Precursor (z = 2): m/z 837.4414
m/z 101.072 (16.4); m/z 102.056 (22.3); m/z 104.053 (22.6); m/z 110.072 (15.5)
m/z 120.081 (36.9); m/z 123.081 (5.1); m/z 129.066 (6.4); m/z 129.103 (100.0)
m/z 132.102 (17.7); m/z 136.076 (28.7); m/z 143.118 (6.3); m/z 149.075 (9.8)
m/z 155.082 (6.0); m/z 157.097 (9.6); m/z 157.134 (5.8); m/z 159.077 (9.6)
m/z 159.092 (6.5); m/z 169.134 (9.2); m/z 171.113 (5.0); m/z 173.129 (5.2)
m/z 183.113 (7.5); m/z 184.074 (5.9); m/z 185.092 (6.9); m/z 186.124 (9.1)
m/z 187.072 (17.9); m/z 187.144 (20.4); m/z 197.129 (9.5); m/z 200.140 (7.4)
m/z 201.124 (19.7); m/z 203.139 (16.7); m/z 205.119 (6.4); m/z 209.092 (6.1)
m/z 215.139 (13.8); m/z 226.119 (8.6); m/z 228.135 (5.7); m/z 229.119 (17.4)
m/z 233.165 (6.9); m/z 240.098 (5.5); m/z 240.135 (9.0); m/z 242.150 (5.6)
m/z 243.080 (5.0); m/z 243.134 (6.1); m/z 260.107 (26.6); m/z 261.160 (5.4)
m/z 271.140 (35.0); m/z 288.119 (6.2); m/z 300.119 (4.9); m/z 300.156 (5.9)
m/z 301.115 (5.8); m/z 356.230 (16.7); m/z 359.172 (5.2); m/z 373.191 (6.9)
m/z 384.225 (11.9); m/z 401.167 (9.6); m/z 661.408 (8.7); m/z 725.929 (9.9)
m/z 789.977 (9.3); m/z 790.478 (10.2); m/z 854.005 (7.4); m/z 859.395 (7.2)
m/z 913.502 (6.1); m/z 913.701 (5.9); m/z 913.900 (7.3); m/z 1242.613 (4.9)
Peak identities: a2+ 101.07 | immonium M 104.05 | b2+ 129.07 | y1+ 132.10 | y2+ 203.14 | b3+ 242.15 | b4+ 373.19
Sequence: AGLMGLAGGVVGAGM[Oxidation]AAAAL [50%] / something unlisted [50%]
Measured neutral mass: 1672.868 Da

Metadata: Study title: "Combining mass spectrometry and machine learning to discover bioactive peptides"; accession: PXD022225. This sample is of Mus musculus origin. Experimental condition: material: brain; strain: C57BL/KS; genotype: Lepr db/+; health: lean control; time: age 15 weeks. The analysis was done without digesting the sample with a protease. Fragmentation method: HCD.